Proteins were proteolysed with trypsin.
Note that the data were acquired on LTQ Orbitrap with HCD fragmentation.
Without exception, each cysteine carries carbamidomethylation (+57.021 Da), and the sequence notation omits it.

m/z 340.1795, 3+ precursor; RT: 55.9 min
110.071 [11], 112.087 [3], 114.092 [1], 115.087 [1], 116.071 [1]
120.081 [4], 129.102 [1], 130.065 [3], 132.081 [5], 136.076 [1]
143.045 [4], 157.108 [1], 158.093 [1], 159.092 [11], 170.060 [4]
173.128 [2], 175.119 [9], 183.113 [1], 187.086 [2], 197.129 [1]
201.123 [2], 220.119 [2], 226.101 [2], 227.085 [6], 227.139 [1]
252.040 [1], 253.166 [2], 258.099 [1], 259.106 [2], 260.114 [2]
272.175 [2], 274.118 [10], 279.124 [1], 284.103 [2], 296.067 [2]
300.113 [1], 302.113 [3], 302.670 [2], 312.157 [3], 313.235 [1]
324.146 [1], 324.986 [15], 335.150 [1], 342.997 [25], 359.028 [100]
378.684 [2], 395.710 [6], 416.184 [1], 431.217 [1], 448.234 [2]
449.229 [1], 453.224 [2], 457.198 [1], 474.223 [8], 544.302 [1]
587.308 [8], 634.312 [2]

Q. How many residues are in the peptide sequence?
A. 7 residues long.

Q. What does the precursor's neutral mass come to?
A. Computed: 1017.517 Da. Method: (m/z − 1.00728) × 3.

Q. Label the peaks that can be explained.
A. 175.12 y1 +R, 302.67 y4²⁺ +ICR, 395.71 y5²⁺ +W, 453.22 y6²⁺ +D, 157.11 y1-H2O, 158.09 y1-NH3, 474.22 y3-NH3, 587.31 y4-NH3, 201.12 a2, 112.09 imm(R-NH3), 159.09 imm(W)

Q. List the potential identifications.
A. IDWICRR, probability 98%